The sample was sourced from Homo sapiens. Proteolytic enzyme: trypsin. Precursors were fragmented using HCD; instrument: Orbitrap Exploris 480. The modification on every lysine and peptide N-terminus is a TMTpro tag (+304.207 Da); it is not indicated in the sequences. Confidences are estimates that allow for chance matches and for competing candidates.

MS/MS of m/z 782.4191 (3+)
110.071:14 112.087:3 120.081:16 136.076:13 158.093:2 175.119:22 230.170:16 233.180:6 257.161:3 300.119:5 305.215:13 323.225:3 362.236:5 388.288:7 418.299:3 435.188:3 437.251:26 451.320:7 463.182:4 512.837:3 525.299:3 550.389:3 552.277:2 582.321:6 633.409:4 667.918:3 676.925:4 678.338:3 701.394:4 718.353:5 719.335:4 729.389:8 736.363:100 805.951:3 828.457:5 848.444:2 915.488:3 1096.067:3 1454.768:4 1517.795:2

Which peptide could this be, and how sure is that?
GYGFVSFKDPSDYVR
Posterior probability: 99%

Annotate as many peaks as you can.
736.363 y6, 437.251 y3, 175.119 y1, 120.081 immonium F, 136.076 immonium Y, 305.215 cleaved tag, 729.389 b4, 582.321 b3, 300.119 internal DPS, 718.353 y6-H2O, 828.457 b5, 362.236 b1, 701.394 a4, 719.335 y6-NH3, 463.182 internal PSDY, 915.488 b6, 112.087 immonium R-NH3, 525.299 b2, 257.161 y2-NH3, 158.093 y1-NH3, 1517.795 y10, 552.277 y4

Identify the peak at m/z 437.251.
m/z 437.251, ion y3, the last 3 residues (YVR), charge 1+.